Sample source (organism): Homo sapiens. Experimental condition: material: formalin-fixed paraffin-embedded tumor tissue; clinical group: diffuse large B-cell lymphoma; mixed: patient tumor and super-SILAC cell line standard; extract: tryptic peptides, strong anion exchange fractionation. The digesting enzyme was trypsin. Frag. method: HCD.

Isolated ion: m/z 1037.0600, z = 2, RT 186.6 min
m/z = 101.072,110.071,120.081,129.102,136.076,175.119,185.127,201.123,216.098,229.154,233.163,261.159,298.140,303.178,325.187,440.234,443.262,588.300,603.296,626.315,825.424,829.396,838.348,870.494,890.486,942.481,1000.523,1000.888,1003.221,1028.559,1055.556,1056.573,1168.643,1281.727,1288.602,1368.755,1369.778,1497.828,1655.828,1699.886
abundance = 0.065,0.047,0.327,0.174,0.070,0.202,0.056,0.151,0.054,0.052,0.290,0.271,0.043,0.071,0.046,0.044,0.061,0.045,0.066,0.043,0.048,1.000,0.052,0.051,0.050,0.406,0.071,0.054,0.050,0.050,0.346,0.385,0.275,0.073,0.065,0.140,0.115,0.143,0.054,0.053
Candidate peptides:
#1 FLLSDQSLLLLPEYHQR as its M+1 isotope [low, 50%]
#2 FLLSDQ[+0.9840]SLLLLPEYHQR [low, 40%]
The 1 Da shift has two readings: isotope or deamidation.
Species: Homo sapiens
Ions assigned, taking the likeliest candidate: 101.072 [immonium Q], 110.071 [immonium H], 120.081 [immonium F], 136.076 [immonium Y], 175.119 [y1+], 201.123 [internal LS], 216.098 [internal QS], 233.163 [a2+], 261.159 [b2+], 303.178 [y2+], 440.234 [y3+], 443.262 [b4-H2O+], 603.296 [y4+], 829.396 [y6+], 942.481 [y7+], 1000.523 [b9-NH3+], 1055.556 [y8+], 1168.643 [y9+], 1281.727 [y10+], 1368.755 [y11+]